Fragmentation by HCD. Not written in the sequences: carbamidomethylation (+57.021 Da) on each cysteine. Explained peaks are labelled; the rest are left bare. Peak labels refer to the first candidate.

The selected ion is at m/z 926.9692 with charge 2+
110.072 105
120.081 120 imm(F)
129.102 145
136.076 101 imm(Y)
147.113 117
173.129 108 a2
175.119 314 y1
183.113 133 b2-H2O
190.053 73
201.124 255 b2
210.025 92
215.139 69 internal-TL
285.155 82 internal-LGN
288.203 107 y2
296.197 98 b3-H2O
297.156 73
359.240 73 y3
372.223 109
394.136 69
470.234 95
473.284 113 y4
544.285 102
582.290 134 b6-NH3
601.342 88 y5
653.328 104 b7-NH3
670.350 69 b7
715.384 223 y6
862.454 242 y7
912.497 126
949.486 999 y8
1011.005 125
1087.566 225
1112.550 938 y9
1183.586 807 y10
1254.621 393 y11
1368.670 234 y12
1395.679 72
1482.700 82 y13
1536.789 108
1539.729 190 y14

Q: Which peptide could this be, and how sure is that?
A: VTLGNNAAYSFNQNAIR
Assignment confidence: 99%
Other candidates: none in contention